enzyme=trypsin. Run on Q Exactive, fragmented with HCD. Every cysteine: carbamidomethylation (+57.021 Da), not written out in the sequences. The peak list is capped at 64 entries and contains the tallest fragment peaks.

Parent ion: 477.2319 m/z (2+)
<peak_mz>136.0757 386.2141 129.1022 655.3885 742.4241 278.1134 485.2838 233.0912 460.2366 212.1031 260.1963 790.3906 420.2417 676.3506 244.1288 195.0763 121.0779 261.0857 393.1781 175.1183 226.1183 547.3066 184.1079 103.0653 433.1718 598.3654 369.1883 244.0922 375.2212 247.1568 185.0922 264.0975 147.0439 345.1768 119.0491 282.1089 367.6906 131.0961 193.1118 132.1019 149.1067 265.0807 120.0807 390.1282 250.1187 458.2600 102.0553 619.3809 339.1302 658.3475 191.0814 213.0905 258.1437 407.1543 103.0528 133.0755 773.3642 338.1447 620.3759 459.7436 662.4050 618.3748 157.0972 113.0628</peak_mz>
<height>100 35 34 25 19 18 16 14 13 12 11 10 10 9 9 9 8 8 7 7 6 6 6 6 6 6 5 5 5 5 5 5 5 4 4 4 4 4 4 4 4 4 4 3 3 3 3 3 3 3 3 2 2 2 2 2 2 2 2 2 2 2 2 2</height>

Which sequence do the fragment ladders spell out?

With a charge of 2+, the precursor at m/z 477.2319 amounts to 952.449 Da as a neutral molecule.

Start at 19.018 (water plus a proton) and follow the y series from the C-terminus:
y1 132.1019: +113.0841 = L/I
y2 260.1963: +128.0944 = K
y3 375.2212: +115.0249 = D
y5 547.3066: +172.0854 = maybe A + T; order not shown
y6 676.3506: +129.0440 = E
y7 790.3906: +114.0400 = N
From the last y ion to the intact peptide (MH+): 163.07 = Y

b series, N-terminal end first, starting from the mass of a proton (1.007):
b2 278.1134: +277.1061 = maybe N + Y; order not shown
b3 407.1543: +129.0409 = E

The steps fix YNE[172.0854]DKL, where a mass stands for residues that they leave open. I and L are not distinguished.

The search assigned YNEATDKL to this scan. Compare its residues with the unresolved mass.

AT weighs 172.085, for the gap of 172.0854.
Whole peptide: calculated 952.450 Da, measured 952.449.

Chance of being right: 0.99
Peak annotations: 102.0553 -> E immonium, 132.1019 -> y1, 136.0757 -> Y immonium, 250.1187 -> a2, 260.1963 -> y2, 261.0857 -> b2-NH3, 278.1134 -> b2, 345.1768 -> int. TDK, 375.2212 -> y3, 390.1282 -> b3-NH3, 407.1543 -> b3, 458.2600 -> y4-H2O, 547.3066 -> y5, 676.3506 -> y6, 773.3642 -> y7-NH3, 790.3906 -> y7